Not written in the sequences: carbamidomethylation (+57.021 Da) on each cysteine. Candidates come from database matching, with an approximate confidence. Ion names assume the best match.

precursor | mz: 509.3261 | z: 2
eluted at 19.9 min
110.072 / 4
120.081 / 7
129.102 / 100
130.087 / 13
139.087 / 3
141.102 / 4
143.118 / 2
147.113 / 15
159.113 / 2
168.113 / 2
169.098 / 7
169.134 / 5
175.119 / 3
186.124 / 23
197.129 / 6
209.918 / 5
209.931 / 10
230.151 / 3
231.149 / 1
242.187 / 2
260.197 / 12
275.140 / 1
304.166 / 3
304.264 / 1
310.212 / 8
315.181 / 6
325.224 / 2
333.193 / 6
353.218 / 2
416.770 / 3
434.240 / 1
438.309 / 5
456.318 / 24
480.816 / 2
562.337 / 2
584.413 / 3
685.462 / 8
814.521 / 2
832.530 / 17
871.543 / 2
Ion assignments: 147.113 is y1, 260.197 is y2, 456.318 is y4, 584.413 is y5, 685.462 is y6, 832.530 is y7, 416.770 is y7^2+, 480.816 is y8^2+, 186.124 is b2, 333.193 is b3, 434.240 is b4, 562.337 is b5, 871.543 is b8, 129.102 is y1-18, 130.087 is y1-17, 242.187 is y2-18, 438.309 is y4-18, 814.521 is y7-18, 168.113 is b2-18, 169.098 is b2-17, 315.181 is b3-18, 169.134 is PV-28 internal, 197.129 is PV internal, 230.151 is TK internal, 310.212 is PVL internal, 325.224 is KPV internal, 120.081 is imm F
Sequence: GKFTKPVLK 99%
Modifications: none; Formula: C49H84N12O11; Theoretical neutral mass: 1016.6383 Da; Mass error: -0.6 ppm; Share of listed intensity explained: 87%; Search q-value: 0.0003; Observed mass: 1016.638 Da; Stretches of unproven order: P6-V7

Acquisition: Species of origin: Macrostomum lignano. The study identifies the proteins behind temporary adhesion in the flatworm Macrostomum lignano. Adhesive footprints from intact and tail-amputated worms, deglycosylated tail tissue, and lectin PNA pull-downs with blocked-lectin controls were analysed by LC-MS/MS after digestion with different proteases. Protease: trypsin. Note that the data were acquired on Q Exactive with HCD fragmentation.